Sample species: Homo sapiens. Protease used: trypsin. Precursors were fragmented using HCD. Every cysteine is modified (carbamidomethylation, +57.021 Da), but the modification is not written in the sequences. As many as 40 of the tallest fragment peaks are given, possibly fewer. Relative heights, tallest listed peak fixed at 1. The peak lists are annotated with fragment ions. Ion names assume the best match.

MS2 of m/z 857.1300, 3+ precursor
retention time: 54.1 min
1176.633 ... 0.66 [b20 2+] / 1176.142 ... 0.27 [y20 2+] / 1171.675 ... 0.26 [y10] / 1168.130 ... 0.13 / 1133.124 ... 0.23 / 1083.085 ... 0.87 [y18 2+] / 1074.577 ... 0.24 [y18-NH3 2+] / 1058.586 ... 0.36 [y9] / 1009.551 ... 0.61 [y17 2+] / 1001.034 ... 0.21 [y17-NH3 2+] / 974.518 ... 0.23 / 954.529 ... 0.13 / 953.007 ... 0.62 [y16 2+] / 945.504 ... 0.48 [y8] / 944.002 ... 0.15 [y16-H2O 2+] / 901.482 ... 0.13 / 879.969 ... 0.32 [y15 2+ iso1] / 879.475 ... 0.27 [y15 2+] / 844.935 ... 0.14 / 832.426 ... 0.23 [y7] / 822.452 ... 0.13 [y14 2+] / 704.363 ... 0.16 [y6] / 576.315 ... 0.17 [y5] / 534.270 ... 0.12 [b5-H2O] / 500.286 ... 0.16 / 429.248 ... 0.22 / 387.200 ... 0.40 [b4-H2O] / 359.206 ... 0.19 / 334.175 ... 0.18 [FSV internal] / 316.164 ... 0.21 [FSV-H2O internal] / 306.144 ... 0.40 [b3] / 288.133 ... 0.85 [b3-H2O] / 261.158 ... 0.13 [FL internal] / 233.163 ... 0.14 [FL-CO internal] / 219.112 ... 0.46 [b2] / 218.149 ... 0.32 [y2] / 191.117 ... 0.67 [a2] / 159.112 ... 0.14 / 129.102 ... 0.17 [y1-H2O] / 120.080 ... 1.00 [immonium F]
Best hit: AFSVFLFNTENKLLLQQRSDAK
Confidence: 0.99
Other contenders: none found
Elemental formula: C117H185N31O34
Theoretical neutral mass: 2568.3700 Da
Explained intensity: 87%
Bond coverage: 14 of 21
From protein: Isopentenyl-diphosphate Delta-isomerase 1 (IDI1, Q13907)
Residues: 53-74
Taxon: Homo sapiens
Measured neutral mass: 2568.368 Da